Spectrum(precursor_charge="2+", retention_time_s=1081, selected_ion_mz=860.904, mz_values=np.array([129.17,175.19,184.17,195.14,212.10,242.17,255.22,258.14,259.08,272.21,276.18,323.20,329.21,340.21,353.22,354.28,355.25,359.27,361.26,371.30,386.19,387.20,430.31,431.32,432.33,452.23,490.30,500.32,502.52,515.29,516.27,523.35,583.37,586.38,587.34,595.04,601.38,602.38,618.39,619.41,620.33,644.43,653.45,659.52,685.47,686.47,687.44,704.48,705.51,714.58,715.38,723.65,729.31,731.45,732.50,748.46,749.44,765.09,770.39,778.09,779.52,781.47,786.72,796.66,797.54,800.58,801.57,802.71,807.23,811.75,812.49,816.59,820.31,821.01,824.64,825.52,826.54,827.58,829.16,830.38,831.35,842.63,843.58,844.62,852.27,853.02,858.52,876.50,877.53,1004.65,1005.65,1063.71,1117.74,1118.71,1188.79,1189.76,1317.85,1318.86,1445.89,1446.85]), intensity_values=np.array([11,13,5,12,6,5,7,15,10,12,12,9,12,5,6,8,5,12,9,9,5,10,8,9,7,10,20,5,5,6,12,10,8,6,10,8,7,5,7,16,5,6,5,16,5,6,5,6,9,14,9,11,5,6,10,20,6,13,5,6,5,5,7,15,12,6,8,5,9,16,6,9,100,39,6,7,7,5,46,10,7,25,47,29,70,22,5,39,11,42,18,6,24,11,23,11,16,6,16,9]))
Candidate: QM[Oxidation]QEALKQEEMSPR
Conf.: near certain
Modifications: oxidation on M2 | Chemical formula: C69H117N21O26S2 | Theoretical neutral mass: 1719.7920 Da | Explained intensity: 42% | Bonds covered: 12 of 13 | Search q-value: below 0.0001 | Protein match: GAP45 (TGME49_223940, S8GEQ1) | Organism: Toxoplasma gondii | Precursor neutral mass: 1719.793 Da | Order taken from the database: Q1-M2
Peak identities:
  175.19 y1
  272.21 y2
  359.27 y3
  490.30 y4
  619.41 y5
  748.46 y6
  876.50 y7
  1004.65 y8
  1117.74 y9
  1188.79 y10
  595.04 y10^2
  1317.85 y11
  659.52 y11^2
  1445.89 y12
  723.65 y12^2
  276.18 b2
  255.22 y2-NH3
  601.38 y5-H2O
  731.45 y6-NH3
  858.52 y7-H2O
  258.14 b2-H2O
  386.19 b3-H2O
  387.20 b3-NH3
  515.29 b4-H2O
  516.27 b4-NH3
  586.38 b5-H2O
  587.34 b5-NH3
  852.27 precursor-H2O^2
  620.33 y5+i
  749.44 y6+i
  877.53 y7+i
  1005.65 y8+i
  1118.71 y9+i
  1189.76 y10+i
  1318.86 y11+i
  1446.85 y12+i

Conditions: The sample comes from Toxoplasma gondii. Digestion was done with trypsin. The mass spectrometer was Orbitrap Eclipse. Fragment m/z values are accurate only to about 0.5.